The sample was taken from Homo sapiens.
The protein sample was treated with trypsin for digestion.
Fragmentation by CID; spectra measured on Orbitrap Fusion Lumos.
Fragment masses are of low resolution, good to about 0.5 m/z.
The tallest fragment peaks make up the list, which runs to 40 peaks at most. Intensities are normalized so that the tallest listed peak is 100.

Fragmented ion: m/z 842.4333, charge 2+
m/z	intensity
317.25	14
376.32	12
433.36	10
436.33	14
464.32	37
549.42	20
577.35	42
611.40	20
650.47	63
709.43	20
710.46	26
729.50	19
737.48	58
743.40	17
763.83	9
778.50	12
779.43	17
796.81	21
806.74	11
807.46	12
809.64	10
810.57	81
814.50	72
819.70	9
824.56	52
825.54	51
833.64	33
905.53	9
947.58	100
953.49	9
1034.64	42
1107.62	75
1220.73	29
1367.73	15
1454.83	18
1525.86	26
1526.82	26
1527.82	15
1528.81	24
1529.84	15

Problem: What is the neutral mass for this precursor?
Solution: Applying (m/z − 1.00728) × 2 yields 1682.852 Da.

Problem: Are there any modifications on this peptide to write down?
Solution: Yes: a TMT 6/10/11-plex tag on the N-terminus, carbamidomethylation on C4, carbamidomethylation on C9 and a TMT 6/10/11-plex tag on K11.

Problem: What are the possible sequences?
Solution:
1) [TMT6plex]-SFIC[Carbamidomethyl]PAEGC[Carbamidomethyl]GK[TMT6plex] (0.99)

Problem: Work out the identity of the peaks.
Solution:
y7 947.58
y8 1107.62
y4 650.47
b4 737.48
b3 577.35
b7 1034.64
b2 464.32
precursor-H2O(2+) 833.64
y9 1220.73
a3 549.42
a4 709.43
y5 779.43
y10 1367.73
a2 436.33
b1 317.25
y1 376.32
y2 433.36
b6 905.53

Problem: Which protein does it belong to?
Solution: Zinc finger protein 410 (ZNF410, Q86VK4), residues 248 to 258.

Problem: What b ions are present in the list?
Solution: b1, b2, b3, b4, b6 and b7.

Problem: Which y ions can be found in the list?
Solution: y1, y2, y4, y5, y7, y8, y9 and y10.